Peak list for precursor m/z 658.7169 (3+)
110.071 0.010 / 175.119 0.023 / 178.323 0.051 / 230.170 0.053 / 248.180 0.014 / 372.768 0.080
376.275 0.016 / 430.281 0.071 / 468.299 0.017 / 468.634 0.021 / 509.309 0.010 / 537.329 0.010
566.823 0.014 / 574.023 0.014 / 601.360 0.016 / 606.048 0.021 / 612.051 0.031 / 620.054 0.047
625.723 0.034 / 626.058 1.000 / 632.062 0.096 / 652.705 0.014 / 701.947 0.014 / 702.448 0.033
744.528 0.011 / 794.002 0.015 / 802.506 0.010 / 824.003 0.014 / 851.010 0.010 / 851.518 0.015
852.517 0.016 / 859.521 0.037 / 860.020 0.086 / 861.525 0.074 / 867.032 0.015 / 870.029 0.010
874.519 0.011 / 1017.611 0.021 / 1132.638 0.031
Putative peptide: (tmt)-FK(tmt)S(ph)VDDVIK(tmt)R, fairly confident, 90%
Elemental formula: C78[13C]12H152N18[15N]3O25P; Error: -1.6 ppm; Intensity explained: 63%; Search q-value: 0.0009; Protein match: Aldehyde dehydrogenase 1A1 (Aldh1a1, P24549); Organism: Mus musculus; Order taken from the database: F1-S3, V4-D5, V7-K9
Ions assigned:
y1 175.119
intact tag 230.170
y4++ 372.768
y5++ 430.281
b5-H3PO4++ 509.309
y7++ 537.329
b6-H3PO4++ 566.823
parent-H3PO4+++ 626.058
y4 744.528
b5-H3PO4 1017.611
b6-H3PO4 1132.638

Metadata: This one is from Mus musculus. Conditions of this sample: strain: C57BL/6J; material: quadriceps muscle; extract: TiO2 phosphopeptide enrichment (acetyl-lysine flow-through); sex: female; mixed groups: young, aged, aged + Corylin, pooled reference. Cleaved with trypsin. The measurements were made on Orbitrap Fusion Lumos.